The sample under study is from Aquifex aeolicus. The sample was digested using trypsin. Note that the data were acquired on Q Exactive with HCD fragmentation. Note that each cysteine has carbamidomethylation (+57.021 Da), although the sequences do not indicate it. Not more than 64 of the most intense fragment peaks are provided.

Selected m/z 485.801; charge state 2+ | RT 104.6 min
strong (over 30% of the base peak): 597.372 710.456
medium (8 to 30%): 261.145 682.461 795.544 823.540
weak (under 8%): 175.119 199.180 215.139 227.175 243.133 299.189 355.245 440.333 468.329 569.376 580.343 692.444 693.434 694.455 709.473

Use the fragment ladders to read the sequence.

A precursor at m/z 485.801 with charge 2+ means a neutral mass of 969.587 Da.

Here is the b series, read from the N-terminus and starting from a proton (1.007):
b? 355.245: +354.238 = a stretch of undetermined residues
b? 468.329: +113.084 = L/I
b? 597.372: +129.043 = E
b? 710.456: +113.084 = L/I
b? 823.540: +113.084 = L/I
Delta mass, final b ion to full peptide (MH+ minus water): 129.04 = E

These singly charged ions give only part of the sequence: (354.238 Da)LELLE. Any L could be I.

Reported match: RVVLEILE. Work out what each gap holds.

The gap of 354.238 is RVV, calculated 354.238.
Whole peptide: calculated 969.586 Da, measured 969.587.

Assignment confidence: secure, 99%
Ions assigned: [(261.15, "y2 +LE"), (355.25, "b3 +RVV"), (468.33, "b4 +L"), (597.37, "b5 +E"), (299.19, "b5++"), (710.46, "b6 +I"), (823.54, "b7 +L"), (243.13, "y2-H2O"), (580.34, "b5-NH3"), (692.44, "b6-H2O"), (693.43, "b6-NH3"), (440.33, "a4"), (569.38, "a5"), (682.46, "a6"), (795.54, "a7"), (199.18, "int IL-CO"), (227.18, "int IL")]